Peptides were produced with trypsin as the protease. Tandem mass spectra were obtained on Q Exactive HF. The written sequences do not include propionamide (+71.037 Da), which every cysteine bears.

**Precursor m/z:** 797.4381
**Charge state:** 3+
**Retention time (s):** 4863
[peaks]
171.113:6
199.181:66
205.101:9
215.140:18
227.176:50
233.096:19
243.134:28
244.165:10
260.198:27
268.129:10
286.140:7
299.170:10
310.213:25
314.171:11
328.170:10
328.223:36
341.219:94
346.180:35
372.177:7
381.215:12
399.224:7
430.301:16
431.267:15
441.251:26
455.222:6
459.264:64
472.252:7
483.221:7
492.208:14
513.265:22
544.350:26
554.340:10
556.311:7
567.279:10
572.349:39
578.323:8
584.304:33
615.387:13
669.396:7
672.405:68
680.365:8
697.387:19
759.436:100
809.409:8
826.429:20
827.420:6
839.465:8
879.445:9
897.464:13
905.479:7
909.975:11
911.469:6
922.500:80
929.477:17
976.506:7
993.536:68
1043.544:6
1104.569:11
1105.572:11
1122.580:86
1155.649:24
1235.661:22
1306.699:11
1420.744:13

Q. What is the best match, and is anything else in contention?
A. IITMLPTSINAIEAYSGANGILK, 99%

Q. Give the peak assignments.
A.
mz,ion
260.198,y2
430.301,y4
544.350,y5
615.387,y6
672.405,y7
759.436,y8
922.500,y9
993.536,y10
1122.580,y11
1235.661,y12
1306.699,y13
1420.744,y14
227.176,b2
328.223,b3
459.264,b4
572.349,b5
669.396,b6
1155.649,b11
905.479,y9-NH3
976.506,y10-NH3
1104.569,y11-H2O
310.213,b3-H2O
441.251,b4-H2O
554.340,b5-H2O
839.465,b8-H2O
199.181,a2
431.267,a4
171.113,internal-GI
205.101,internal-TM-CO
215.140,internal-IT
233.096,internal-TM
243.134,internal-IE
268.129,internal-PTS-H2O
286.140,internal-PTS
299.170,internal-INA
314.171,internal-AIE
328.170,internal-ITM-H2O
346.180,internal-ITM
399.224,internal-LPTS
513.265,internal-PTSIN
584.304,internal-PTSINA
1105.572,y11-H2O isotope

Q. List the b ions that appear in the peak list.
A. b2, b3, b4, b5, b6 and b11.

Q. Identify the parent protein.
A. 3-hydroxyisobutyrate dehydrogenase, mitochondrial (HIBADH, Q2HJD7), residues 99 to 121.

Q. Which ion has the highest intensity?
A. That's y8 at m/z 759.436, in other words the last 8 residues (SGANGILK), charge 1+.